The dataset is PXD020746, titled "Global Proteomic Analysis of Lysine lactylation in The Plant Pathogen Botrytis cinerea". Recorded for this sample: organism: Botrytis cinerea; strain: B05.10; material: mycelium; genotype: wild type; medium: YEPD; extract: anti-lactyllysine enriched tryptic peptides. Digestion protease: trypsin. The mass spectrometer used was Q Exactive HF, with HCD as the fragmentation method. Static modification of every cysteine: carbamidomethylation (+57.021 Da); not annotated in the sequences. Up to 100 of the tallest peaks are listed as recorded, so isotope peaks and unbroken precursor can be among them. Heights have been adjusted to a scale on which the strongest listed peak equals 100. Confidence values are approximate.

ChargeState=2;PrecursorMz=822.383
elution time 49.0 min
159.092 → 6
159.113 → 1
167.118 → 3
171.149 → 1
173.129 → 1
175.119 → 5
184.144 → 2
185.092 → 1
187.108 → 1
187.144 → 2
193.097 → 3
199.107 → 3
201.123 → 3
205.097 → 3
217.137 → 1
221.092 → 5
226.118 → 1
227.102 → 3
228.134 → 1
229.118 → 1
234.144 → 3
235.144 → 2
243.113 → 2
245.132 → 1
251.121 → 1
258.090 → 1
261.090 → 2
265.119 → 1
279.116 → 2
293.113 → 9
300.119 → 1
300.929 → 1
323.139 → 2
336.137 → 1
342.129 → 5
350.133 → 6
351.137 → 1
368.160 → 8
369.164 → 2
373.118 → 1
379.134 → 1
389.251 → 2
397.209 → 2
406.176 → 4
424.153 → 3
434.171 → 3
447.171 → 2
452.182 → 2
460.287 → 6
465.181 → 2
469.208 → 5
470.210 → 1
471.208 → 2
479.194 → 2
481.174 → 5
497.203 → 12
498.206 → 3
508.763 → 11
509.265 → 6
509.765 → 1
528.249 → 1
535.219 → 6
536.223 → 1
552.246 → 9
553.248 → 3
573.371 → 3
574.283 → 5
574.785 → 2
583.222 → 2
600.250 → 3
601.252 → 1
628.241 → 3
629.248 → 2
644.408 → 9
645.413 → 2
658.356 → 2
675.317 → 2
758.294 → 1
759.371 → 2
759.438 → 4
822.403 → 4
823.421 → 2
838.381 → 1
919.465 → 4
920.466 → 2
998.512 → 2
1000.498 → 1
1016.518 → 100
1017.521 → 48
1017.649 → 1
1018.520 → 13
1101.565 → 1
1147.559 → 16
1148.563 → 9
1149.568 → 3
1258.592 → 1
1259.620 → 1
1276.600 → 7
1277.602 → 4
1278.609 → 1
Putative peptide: FGYEMPCDALAK(+86.04)R [strong, 90%]
Molecular formula: C72H110N18O22S2 | Bond coverage: 11 of 12 | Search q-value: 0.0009 | Stretches of unproven order: F1-G2
Peak identities: 175.119 is y1, 193.097 is internal-GY-CO, 205.097 is b2, 221.092 is internal-GY, 258.090 is internal-PC, 261.090 is internal-EM, 265.119 is internal-YE-CO, 293.113 is internal-YE, 350.133 is internal-GYE, 351.137 is internal-GYE 13C, 368.160 is b3, 369.164 is b3 13C, 373.118 is internal-PCD, 389.251 is y2, 424.153 is internal-YEM, 460.287 is y3, 469.208 is a4, 470.210 is a4 13C, 479.194 is b4-H2O, 481.174 is internal-GYEM, 497.203 is b4, 498.206 is b4 13C, 508.763 is y8 2+, 509.265 is y8 2+ 13C, 509.765 is y8 2+ 13C2, 573.371 is y4, 574.283 is y9 2+, 574.785 is y9 2+ 13C, 600.250 is a5, 601.252 is a5 13C, 628.241 is b5, 629.248 is b5 13C, 644.408 is y5, 645.413 is y5 13C, 759.438 is y6, 919.465 is y7, 920.466 is y7 13C, 998.512 is y8-H2O, 1016.518 is y8, 1017.521 is y8 13C, 1018.520 is y8 13C2, 1147.559 is y9, 1148.563 is y9 13C, 1149.568 is y9 13C2, 1258.592 is y10-H2O, 1276.600 is y10, 1277.602 is y10 13C, 1278.609 is y10 13C2